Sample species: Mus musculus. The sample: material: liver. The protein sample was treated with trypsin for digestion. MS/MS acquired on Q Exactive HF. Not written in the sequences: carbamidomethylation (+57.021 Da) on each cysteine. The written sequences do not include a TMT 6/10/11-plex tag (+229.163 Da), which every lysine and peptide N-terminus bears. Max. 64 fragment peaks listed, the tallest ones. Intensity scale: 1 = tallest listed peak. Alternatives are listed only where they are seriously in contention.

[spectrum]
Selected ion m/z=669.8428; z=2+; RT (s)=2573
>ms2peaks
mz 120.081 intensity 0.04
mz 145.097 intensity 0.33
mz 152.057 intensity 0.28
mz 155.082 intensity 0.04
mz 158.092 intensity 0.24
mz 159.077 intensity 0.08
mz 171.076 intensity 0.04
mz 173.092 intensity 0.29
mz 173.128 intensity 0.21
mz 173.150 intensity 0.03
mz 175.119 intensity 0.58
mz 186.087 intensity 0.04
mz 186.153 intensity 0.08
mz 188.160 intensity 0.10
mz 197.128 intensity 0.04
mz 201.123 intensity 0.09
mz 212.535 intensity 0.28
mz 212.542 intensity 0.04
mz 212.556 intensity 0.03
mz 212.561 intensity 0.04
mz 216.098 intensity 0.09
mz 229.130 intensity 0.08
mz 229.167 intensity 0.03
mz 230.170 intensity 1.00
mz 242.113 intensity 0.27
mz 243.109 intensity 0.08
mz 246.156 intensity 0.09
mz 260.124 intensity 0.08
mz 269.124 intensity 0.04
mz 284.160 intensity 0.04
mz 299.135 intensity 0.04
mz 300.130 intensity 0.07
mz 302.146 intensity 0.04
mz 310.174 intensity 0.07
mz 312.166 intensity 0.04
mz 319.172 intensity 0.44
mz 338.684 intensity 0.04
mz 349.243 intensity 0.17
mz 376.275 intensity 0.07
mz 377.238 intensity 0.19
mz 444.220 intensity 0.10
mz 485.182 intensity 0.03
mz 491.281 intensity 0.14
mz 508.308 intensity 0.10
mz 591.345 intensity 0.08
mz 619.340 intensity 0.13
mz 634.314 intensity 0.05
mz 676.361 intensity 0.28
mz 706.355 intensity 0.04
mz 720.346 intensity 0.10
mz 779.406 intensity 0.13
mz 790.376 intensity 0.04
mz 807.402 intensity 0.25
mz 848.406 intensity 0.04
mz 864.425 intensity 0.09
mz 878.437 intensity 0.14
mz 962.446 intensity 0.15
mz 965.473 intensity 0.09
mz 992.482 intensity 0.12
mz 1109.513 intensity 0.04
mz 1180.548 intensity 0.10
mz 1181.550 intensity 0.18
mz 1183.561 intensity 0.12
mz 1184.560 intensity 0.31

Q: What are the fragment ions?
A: 120.08 (imm. F) | 158.09 (y1-17) | 175.12 (y1) | 229.13 (y2-17) | 230.17 (intact tag) | 246.16 (y2) | 300.13 (internal-NQG) | 349.24 (a1) | 377.24 (b1) | 444.22 (y4-17) | 491.28 (b2) | 591.35 (a3) | 619.34 (b3) | 676.36 (b4) | 720.35 (y7) | 779.41 (a5) | 790.38 (b5-17) | 807.40 (b5) | 848.41 (y8) | 878.44 (b6) | 962.45 (y9) | 992.48 (b7)

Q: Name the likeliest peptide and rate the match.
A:
1. FNQGMANTAR (0.99)

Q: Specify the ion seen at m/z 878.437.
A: The ion at m/z 878.437 is b6, corresponding to the first 6 residues (FNQGMA), charge 1+.